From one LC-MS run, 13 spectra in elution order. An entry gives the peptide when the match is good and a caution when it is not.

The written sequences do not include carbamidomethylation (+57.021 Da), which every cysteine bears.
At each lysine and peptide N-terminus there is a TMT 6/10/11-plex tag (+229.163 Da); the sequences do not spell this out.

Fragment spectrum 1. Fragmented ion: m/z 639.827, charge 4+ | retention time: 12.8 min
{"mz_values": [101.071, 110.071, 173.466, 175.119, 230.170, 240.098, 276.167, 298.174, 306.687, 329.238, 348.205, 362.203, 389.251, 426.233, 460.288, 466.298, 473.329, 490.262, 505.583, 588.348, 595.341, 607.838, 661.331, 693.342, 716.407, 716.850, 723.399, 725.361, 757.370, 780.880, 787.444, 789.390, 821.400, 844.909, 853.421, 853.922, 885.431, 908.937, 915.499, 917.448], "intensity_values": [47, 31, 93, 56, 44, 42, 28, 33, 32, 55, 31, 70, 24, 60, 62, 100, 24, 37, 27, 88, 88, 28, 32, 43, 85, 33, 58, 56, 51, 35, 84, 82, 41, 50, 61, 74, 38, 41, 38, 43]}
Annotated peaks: none made
Plausible peptides: no peptide assigned

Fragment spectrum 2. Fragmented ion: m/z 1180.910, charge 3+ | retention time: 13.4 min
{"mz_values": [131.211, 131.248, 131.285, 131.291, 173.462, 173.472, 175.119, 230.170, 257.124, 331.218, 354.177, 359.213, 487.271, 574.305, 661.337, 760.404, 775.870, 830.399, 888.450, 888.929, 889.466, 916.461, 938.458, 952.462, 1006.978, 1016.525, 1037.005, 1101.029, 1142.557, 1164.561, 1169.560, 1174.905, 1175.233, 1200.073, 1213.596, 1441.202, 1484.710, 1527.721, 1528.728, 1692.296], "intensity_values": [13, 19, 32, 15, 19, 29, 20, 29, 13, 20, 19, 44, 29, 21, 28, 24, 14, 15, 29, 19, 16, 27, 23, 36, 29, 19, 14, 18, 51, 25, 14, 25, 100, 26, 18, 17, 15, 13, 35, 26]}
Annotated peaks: none made
Plausible peptides: not identified

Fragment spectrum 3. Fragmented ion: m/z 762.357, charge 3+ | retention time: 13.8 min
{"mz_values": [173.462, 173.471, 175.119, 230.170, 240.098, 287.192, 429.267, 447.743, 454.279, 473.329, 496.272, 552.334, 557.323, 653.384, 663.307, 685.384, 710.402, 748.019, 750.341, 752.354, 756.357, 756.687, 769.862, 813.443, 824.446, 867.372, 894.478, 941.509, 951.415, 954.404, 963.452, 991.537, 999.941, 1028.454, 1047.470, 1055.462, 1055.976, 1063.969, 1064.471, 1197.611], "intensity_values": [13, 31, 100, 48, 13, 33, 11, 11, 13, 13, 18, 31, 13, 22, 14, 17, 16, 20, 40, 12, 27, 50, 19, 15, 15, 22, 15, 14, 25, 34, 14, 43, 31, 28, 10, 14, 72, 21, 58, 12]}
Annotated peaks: none made
Plausible peptides: no reliable match

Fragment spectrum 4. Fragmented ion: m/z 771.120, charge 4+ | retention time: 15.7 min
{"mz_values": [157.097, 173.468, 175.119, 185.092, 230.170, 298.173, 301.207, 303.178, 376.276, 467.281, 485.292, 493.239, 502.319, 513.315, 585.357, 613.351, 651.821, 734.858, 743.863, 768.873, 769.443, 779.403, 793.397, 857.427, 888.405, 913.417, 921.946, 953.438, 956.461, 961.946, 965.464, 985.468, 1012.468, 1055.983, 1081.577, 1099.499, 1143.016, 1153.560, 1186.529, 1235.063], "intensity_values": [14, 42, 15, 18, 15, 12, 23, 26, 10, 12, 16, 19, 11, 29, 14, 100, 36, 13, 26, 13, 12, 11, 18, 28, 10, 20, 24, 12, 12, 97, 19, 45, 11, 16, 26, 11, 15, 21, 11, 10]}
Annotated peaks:
mz,ion
157.097,internal PS-CO
175.119,y1
185.092,internal PS
230.170,whole tag
301.207,b1
467.281,b3-H2O
485.292,b3
513.315,y4
585.357,a4
613.351,b4
913.417,y17^2
953.438,y18-NH3^2
961.946,y18^2
1012.468,y19^2
1055.983,y20^2
1081.577,y9
1099.499,y21^2
1143.016,y22^2
1186.529,y23^2
1235.063,y24^2
Plausible peptides:
1) APSQPSSSSTPSSDSSTASPSQQQPQIR and a sodium ion in place of a proton (+21.982 Da), position not fixed by the fragments: very likely

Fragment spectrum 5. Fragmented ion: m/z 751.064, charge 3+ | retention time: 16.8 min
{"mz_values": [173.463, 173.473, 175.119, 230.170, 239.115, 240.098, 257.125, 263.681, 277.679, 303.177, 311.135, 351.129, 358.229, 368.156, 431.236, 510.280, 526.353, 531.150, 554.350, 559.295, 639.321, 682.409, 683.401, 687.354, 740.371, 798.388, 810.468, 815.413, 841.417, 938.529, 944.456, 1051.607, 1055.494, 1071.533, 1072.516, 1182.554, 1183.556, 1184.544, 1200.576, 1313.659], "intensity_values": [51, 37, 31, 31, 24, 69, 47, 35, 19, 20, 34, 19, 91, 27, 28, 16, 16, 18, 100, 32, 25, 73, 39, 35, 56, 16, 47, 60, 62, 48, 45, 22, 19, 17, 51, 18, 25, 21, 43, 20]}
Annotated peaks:
mz,ion
175.119,y1
230.170,whole tag
257.125,internal QQ
303.177,y2
358.229,b1
431.236,y3
526.353,a3
554.350,b3
559.295,y4
682.409,b4
687.354,y5
798.388,y6-NH3
810.468,b5
815.413,y6
938.529,b6
944.456,y7
1051.607,b7
1055.494,y8-NH3
1072.516,y8
1183.556,y9-NH3
1200.576,y9
1313.659,y10
Plausible peptides:
1) QPVQQQLQQQ(deam)QQQQQR: near certain
Theoretical neutral mass: 2250.1668 Da; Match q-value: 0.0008; Order not shown by the fragments: P2-V3

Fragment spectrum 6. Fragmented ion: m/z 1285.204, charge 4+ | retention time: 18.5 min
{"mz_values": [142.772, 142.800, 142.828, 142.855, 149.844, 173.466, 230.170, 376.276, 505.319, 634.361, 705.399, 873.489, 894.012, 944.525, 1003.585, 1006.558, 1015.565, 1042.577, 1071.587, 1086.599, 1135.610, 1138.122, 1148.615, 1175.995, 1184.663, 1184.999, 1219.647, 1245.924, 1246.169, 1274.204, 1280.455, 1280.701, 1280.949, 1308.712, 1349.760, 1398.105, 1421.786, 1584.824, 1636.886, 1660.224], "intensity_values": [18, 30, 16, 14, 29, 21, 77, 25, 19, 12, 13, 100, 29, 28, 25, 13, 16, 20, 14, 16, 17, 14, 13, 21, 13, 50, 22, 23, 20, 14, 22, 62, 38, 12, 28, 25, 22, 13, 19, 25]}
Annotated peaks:
mz,ion
230.170,whole tag
376.276,y1
505.319,y2
634.361,y3
705.399,y4
873.489,y6
894.012,b10^2
944.525,y7
1003.585,b5
1006.558,y16^2
1015.565,y8
1042.577,b13^2
1086.599,y9
1135.610,b15^2
1184.999,b23^3
1219.647,y20^2
1280.455,precursor-NH3^4
1280.701,precursor-NH3^4 isotope
1280.949,precursor-NH3^4 2nd isotope
1349.760,b17^2
1398.105,b30^3
1421.786,b31^3
Plausible peptides:
1) TEEGKPAEEKPAEGEAKPAEEAKPAEAEAAAPAAEEK selected as M+2: very likely
Theoretical neutral mass: 5134.7739 Da; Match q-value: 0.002; Order not shown by the fragments: T1-K5, P6-K10, P11-E13, G14-E15, A16-K17, P18-E21, A22-K23, P24-E28, P32-A33

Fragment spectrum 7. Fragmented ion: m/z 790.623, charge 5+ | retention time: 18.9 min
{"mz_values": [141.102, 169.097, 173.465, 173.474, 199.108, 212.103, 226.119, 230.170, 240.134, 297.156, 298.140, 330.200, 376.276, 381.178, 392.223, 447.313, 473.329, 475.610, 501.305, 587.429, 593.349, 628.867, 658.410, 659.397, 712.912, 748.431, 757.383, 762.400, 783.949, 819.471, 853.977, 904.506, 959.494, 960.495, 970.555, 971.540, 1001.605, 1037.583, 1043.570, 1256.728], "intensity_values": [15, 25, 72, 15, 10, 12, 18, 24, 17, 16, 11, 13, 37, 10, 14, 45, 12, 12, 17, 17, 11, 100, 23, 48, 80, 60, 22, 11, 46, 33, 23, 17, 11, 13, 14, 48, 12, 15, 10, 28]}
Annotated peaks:
mz,ion
141.102,internal AP-CO
169.097,internal AP
199.108,internal TP
212.103,internal NP
230.170,whole tag
240.134,internal APA
297.156,internal PAQ
298.140,internal PAE
330.200,y4^2
376.276,y1
447.313,y2
501.305,b5^2
587.429,b1
593.349,b7^2
628.867,b8^2
659.397,y4
712.912,b10^2
748.431,b11^2
783.949,b12^2
819.471,b13^2
853.977,b14-H2O^2
904.506,b15-H2O^2
971.540,y7
1001.605,b5
1256.728,b8
Plausible peptides:
1) KPSTEPSAPAAAASTPAETASPAQTQAPTNPN(deam)AK: very likely
Theoretical neutral mass: 3948.0685 Da; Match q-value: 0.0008; Order not shown by the fragments: P2-E5, P6-S7, P9-A10, S14-A27, P28-N30, P31-N32

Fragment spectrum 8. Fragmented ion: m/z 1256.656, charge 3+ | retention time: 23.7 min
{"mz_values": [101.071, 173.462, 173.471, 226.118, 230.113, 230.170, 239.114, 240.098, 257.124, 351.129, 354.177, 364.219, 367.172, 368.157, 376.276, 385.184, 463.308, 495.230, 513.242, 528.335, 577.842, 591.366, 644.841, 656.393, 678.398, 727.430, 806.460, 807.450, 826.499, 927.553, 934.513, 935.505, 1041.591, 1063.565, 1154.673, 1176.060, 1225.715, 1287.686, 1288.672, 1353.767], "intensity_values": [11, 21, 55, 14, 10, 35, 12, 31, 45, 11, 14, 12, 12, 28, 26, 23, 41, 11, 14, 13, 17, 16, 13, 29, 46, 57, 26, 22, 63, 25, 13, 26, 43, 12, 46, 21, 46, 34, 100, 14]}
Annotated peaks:
mz,ion
101.071,imm Q
226.118,internal QP
230.113,internal QT
230.170,whole tag
257.124,internal QQ
354.177,internal QQP
376.276,y1
385.184,internal QQQ
463.308,y2
513.242,internal QQQQ
528.335,b3
591.366,y3
644.841,y9^2
656.393,b4
678.398,y4
727.430,b5
806.460,y5
826.499,b6
927.553,b7
934.513,y6
1041.591,b8
1063.565,y7
1154.673,b9
1225.715,b10
1288.672,y9
1353.767,b11
Plausible peptides:
1) LANQAVTNLAQTQQQQQQQQPQQ(deam)QQSQSK selected as M+1: likely

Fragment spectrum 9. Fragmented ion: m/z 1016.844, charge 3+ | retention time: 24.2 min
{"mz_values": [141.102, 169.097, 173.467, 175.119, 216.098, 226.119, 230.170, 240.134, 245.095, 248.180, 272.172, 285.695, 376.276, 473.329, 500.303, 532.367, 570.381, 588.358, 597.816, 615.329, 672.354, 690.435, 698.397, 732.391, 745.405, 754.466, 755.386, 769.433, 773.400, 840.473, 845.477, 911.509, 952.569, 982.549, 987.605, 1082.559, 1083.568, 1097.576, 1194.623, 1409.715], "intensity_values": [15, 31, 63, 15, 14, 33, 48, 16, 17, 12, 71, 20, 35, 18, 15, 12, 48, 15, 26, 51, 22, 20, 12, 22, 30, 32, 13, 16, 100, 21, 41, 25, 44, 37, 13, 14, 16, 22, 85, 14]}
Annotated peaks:
mz,ion
141.102,internal AP-CO
169.097,internal AP
175.119,y1
216.098,internal NT
230.170,whole tag
240.134,internal AAP
272.172,y2
500.303,b4
597.816,y14^2
615.329,b5
672.354,b6
698.397,y8
745.405,a7
755.386,b7-H2O
769.433,y9
773.400,b7
840.473,y10
911.509,y11
982.549,y12
1097.576,y13
1194.623,y14
1409.715,y16
Plausible peptides:
1) AGAAN(deam)GTPPSSGPSSGINTPN(deam)AAAAAAAAAAPR: very likely
Theoretical neutral mass: 3047.5111 Da; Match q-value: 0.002; Order not shown by the fragments: A1-A4, P8-I17, N18-T19

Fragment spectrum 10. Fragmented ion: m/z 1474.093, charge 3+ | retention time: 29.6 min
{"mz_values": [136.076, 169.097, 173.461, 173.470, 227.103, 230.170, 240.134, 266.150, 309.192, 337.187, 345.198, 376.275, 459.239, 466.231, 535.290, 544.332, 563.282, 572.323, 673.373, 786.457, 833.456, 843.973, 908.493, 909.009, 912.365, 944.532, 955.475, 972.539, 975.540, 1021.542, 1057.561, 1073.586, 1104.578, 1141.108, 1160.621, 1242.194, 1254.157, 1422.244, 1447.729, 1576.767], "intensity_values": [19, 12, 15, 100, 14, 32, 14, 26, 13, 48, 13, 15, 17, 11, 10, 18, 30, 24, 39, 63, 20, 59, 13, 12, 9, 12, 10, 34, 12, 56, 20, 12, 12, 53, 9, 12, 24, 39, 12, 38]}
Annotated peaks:
mz,ion
169.097,internal PA
227.103,internal EP
230.170,whole tag
240.134,internal PAA
266.150,internal PPA
337.187,internal PPAA
345.198,b1
376.275,y1
459.239,b2
466.231,internal PAAPE
544.332,a3
563.282,internal PPAAPE
572.323,b3
673.373,b4
786.457,b5
833.456,y5
843.973,y11^2
908.493,y12^2
972.539,b6
975.540,y7
1021.542,y14^2
1073.586,b7
1104.578,y8
1141.108,y17^2
1160.621,b8
1254.157,y19^2
1422.244,y23^2
1447.729,b11
1576.767,b12
Plausible peptides:
1) DNLTLWTSSEAEPPAAPEPAAPEEPKQEAAAEEQK selected as M+1: near certain
Theoretical neutral mass: 4418.2374 Da; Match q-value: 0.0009; Order not shown by the fragments: S9-A11, P13-A16, P17-E18, P19-A21, P22-E23, P25-Q27, A31-Q34

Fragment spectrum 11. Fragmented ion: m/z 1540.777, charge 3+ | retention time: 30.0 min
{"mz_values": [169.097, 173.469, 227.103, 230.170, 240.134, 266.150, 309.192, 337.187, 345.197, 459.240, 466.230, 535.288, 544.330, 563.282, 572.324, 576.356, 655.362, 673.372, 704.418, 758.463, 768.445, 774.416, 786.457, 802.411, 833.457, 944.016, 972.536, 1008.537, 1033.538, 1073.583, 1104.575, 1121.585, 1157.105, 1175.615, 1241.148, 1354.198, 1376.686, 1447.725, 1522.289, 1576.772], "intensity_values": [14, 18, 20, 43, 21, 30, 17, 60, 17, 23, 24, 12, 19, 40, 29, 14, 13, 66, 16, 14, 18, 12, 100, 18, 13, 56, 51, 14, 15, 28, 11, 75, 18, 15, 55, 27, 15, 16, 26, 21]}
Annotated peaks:
mz,ion
169.097,internal PA
227.103,internal EP
230.170,whole tag
240.134,internal PAA
266.150,internal PPA
337.187,internal PPAA
345.197,b1
459.240,b2
466.230,internal PAAPE
544.330,a3
563.282,internal PPAAPE
572.324,b3
576.356,y3
655.362,b4-H2O
673.372,b4
704.418,y4
758.463,a5
768.445,b5-H2O
786.457,b5
833.457,y5
944.016,y13^2
972.536,b6
1008.537,y14^2
1033.538,y7
1073.583,b7
1104.575,y8
1121.585,y16^2
1157.105,y17^2
1175.615,y9
1241.148,y19^2
1354.198,y21^2
1376.686,b10
1447.725,b11
1522.289,y25^2
1576.772,b12
Plausible peptides:
1) DNLTLWTSSEAEPPAAPEPAAPEEPKQEAAAEEQKAE selected as M+1: near certain
Theoretical neutral mass: 4618.3171 Da; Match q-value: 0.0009; Order not shown by the fragments: S8-E10, P13-A16, P17-E18, P19-A20, P22-E23, P25-E28, A31-E32, K35-E37

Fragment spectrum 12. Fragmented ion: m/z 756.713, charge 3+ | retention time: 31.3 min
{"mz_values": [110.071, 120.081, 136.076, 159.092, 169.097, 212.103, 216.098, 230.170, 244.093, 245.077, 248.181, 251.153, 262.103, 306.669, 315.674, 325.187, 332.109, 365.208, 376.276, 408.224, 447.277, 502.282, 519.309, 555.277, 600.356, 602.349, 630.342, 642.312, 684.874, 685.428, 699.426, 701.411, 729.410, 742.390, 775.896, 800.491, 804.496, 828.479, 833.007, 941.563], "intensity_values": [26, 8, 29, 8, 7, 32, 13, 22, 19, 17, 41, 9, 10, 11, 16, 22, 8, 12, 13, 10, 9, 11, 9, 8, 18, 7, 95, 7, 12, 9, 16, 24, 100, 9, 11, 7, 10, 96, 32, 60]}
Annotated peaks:
mz,ion
136.076,imm Y
212.103,internal PN
216.098,internal NT
230.170,whole tag
244.093,y2-H2O
245.077,y2-NH3
262.103,y2
325.187,internal LPN
332.109,y3-NH3
502.282,b3
555.277,internal PNLTE
602.349,a4
630.342,b4
642.312,internal PNLTES
701.411,a5
729.410,b5
828.479,b6
941.563,b7
Plausible peptides:
1) GNTQVVLPNLTESYSSSQD: very likely
Theoretical neutral mass: 2267.1120 Da; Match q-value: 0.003; Order not shown by the fragments: G1-T3, P8-S17, Q18-D19

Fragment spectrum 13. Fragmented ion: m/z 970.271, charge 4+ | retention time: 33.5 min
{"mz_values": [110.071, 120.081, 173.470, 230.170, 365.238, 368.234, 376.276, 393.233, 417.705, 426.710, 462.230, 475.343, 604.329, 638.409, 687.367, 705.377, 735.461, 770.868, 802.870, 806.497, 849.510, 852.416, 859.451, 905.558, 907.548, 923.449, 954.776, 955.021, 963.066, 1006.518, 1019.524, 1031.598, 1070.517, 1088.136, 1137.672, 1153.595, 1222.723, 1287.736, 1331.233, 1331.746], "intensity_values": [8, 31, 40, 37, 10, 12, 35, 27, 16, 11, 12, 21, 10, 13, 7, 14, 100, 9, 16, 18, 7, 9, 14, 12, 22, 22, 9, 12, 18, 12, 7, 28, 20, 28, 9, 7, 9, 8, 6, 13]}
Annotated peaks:
mz,ion
110.071,imm H
120.081,imm F
230.170,whole tag
365.238,a1
368.234,y4^2
376.276,y1
393.233,b1
475.343,y2
604.329,b3
638.409,y3
687.367,b4-H2O
705.377,b4
735.461,y4
806.497,y5
852.416,b5
859.451,b6-CH4SO
907.548,y6
923.449,b6
1006.518,b7-CH4SO
1070.517,b7
1153.595,b8-CH4SO
1222.723,y9
Plausible peptides:
1) YPNTM(ox)AFFSGNEVIHDLKN(deam)TTLTAPYVK selected as M+2: toss-up
2) YPNTM(ox)AFFSGNEVIHDLKNTTLTAPYVK selected as M+3: toss-up

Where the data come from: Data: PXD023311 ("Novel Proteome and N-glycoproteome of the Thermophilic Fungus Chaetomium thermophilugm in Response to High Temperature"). The sample originates from Thermochaetoides thermophila. The sample: strain: CGMCC 3.17990; material: mycelium; medium: CCM medium; time: 3 days growth; temperature: 30, 50 and 55 °C mixed in one TMT set; fraction: 1. The protease used was trypsin. Peptides were fragmented with HCD and the spectra were recorded on Q Exactive Plus.